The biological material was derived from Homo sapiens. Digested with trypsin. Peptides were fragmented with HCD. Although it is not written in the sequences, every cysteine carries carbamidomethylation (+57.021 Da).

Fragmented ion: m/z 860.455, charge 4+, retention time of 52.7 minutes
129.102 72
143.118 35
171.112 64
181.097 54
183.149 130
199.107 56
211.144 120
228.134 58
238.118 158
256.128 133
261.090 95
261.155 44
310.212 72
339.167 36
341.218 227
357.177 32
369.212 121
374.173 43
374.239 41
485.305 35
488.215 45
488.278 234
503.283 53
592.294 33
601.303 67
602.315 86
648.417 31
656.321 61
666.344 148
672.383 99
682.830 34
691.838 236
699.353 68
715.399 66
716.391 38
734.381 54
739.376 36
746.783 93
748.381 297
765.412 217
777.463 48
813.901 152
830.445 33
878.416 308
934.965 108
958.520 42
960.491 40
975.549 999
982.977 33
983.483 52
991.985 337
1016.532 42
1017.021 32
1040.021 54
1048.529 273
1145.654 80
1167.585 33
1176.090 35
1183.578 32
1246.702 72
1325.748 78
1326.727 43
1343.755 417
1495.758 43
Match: GIVKHLEGM(ox)SDQAIMELNLPTGIPIVYELNK - confident, 99%
Mods: oxidation on M9
Explained intensity: 94%
Bonds covered: 21 of 30
Species: Homo sapiens
Stretches of unproven order: G1-I2, V3-L6, G8-D11, P24-I25, N30-K31
Assignments:
- y_2 +NK, 261.16
- y_3 +L, 374.24
- y_4 +E, 503.28
- y_5 +Y, 666.34
- y_6 +V, 765.41
- y_8 +PI, 975.55
- y_8++, 488.28
- y_10 +GI, 1145.65
- y_11 +T, 1246.70
- y_12 +P, 1343.76
- y_12++, 672.38
- b_2 +GI, 171.11
- b_6, 648.42
- b_7 +E, 777.46
- b_11, 1183.58
- b_11++, 592.29
- b_12++ +Q, 656.32
- b_13++ +A, 691.84
- b_14 +I, 1495.76
- b_14++, 748.38
- b_15++ +M, 813.90
- b_16++ +E, 878.42
- b_17++ +L, 934.97
- b_18++ +N, 991.99
- b_19++ +L, 1048.53
- b_19+++, 699.35
- b_22++ +PTG, 1176.09
- y_1-H2O, 129.10
- y_8-NH3, 958.52
- y_12-H2O, 1325.75
- y_12-NH3, 1326.73
- b_13-H2O++, 682.83
- b_14-H2O++, 739.38
- b_18-H2O++, 982.98
- b_19-NH3++, 1040.02
- b_22-NH3++, 1167.59
- a_2, 143.12
- PT-H2O internal, 181.10
- LP-CO internal, 183.15
- PT internal, 199.11
- LP internal, 211.14
- LN internal, 228.13
- PTG-H2O internal, 238.12
- PTG internal, 256.13
- ME internal, 261.09
- PIV internal, 310.21
- ELN-H2O internal, 339.17
- LNL internal, 341.22
- ELN internal, 357.18
- LPTG internal, 369.21
- IME internal, 374.17
- MELN internal, 488.22
- PIVYE internal, 602.32
- PIVYEL internal, 715.40
- b_18-H2O++ isotope, 983.48